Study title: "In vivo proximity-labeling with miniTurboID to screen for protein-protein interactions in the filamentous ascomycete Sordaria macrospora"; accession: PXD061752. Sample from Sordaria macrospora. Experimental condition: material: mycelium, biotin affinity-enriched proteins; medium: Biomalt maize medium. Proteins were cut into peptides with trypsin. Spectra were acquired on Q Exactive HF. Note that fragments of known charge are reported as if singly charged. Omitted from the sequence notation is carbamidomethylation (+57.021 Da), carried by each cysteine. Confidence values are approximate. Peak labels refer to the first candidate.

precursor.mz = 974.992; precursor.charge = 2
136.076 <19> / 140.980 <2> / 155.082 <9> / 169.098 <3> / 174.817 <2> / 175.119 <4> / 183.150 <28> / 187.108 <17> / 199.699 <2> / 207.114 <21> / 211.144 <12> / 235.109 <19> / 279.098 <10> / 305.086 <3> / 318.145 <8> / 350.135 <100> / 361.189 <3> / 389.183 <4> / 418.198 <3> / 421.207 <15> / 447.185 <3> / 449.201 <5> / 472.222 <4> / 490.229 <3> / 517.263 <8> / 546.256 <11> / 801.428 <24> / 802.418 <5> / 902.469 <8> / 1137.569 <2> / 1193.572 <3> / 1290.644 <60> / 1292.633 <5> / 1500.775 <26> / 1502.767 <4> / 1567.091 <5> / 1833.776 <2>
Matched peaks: 175.119 y1 +R, 801.428 y7, 902.469 y8 +T, 1193.572 y11 +GYA, 1290.644 y12 +P, 1500.775 y14 +PI, 235.109 b2 +AY, 350.135 b3 +D, 449.201 b4 +V, 546.256 b5 +P, 207.114 a2, 421.207 a4, 155.082 internal PG, 183.150 internal PI-CO, 211.144 internal PI, 279.098 internal YD, 318.145 internal PGY, 389.183 internal PGYA, 490.229 internal PGYAT, 136.076 imm(Y)
Proposed peptides:
- AYDVPIPGYATPSTNNLR (confidence 99%)
Molecular formula: C87H133N23O28
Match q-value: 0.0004
Species: Sordaria macrospora
Termini: one end was not made by the enzyme